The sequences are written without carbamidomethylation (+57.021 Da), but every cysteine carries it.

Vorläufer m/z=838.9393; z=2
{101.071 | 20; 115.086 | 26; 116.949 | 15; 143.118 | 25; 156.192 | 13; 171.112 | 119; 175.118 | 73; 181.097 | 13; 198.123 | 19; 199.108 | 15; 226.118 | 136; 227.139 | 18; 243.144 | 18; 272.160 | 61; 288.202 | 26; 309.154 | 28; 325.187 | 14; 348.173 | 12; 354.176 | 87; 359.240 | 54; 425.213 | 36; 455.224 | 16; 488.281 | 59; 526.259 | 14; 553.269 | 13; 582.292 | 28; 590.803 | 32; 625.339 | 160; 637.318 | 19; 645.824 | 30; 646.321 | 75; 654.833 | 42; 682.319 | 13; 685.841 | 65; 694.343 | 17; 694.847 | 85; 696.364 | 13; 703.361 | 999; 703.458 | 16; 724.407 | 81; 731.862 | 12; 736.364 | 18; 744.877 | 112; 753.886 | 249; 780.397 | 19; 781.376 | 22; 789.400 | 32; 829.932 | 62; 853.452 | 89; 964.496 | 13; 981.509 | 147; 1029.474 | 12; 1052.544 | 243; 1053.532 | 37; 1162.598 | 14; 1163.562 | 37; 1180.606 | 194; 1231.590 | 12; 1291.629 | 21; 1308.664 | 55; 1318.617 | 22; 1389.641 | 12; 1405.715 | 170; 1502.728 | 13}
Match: VATPQQAQEVHEAIR, almost certain
Modifications: none
Mass error: -0.1 ppm
Explained intensity: 84%
Backbone bonds with an ion: 13 of 14
Source protein: Triosephosphate isomerase (AXG93_1154s1870, A0A176WT02)
Interpreted peaks: y12^2 = 703.361 | y13^2 = 753.886 | b10 = 1052.544 | y10 = 1180.606 | y12 = 1405.715 | y8 = 981.509 | PQ internal = 226.118 | b2 = 171.112 | y13-H2O^2 = 744.877 | y7 = 853.452 | PQQ internal = 354.176 | y12-NH3^2 = 694.847 | y6 = 724.407 | y11-NH3^2 = 646.321 | y1 = 175.118 | prec-H2O^2 = 829.932 | b3 = 272.160 | y4 = 488.281 | y11 = 1308.664 | y3 = 359.240 | y11^2 = 654.833 | PQQA internal = 425.213 | y14^2 = 789.400 | y10^2 = 590.803 | y11-H2O^2 = 645.824 | y10-NH3^2 = 582.292 | y2 = 288.202 | a2 = 143.118 | y11-NH3 = 1291.629 | imm(Q) = 101.071 | y14-H2O^2 = 780.397 | PQ-CO internal = 198.123 | TPQQ internal = 455.224 | TP internal = 199.108 | y10-H2O = 1162.598 | TP-H2O internal = 181.097 | b7 = 696.364 | PQQAQ internal = 553.269

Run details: This sample is of Marchantia polymorpha origin. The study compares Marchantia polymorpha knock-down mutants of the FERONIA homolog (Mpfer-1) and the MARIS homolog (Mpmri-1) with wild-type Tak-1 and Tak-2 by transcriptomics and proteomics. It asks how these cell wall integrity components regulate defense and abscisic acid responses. Experimental condition: run type: fraction series; material: thallus with rhizoids; pooled conditions: Tak-1, Tak-2, Mpfer-1, Mpmri-1; extract: strong cation exchange fractionation; fraction: SCX fraction 7. Proteins were digested with trypsin. MS instrument: Q Exactive Plus | fragmentation: HCD.